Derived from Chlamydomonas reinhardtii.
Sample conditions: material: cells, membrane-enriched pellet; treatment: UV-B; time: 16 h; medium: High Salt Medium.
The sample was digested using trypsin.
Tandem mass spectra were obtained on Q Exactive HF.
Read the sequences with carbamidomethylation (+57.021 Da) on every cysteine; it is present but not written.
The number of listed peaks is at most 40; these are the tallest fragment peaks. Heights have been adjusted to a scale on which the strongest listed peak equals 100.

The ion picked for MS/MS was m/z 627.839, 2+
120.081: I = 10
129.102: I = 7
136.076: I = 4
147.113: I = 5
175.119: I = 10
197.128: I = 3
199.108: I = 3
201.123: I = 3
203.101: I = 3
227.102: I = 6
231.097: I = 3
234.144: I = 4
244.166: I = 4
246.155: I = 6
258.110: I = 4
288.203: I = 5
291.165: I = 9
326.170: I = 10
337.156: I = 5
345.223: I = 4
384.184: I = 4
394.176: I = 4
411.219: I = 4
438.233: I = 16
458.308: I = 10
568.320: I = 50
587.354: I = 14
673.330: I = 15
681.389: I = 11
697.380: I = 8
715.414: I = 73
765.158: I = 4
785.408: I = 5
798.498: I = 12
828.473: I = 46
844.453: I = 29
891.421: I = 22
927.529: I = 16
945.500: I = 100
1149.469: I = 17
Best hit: [Gln->pyro-Glu]-QVVTEQELVAR (confidence 0.99)
Modifications: cyclisation to pyroglutamate on the N-terminus
Intensity explained: 47%
Backbone bonds with an ion: 8 of 10
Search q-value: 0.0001
Organism: Chlamydomonas reinhardtii
Measured neutral mass: 1253.663 Da
Order taken from the database: Q1-V3
Peak annotations: 175.119 is y(1) | 246.155 is y(2) | 345.223 is y(3) | 458.308 is y(4) | 587.354 is y(5) | 715.414 is y(6) | 844.453 is y(7) | 945.500 is y(8) | 411.219 is b(4) | 201.123 is int VT | 203.101 is int TE-CO | 231.097 is int TE | 258.110 is int EQ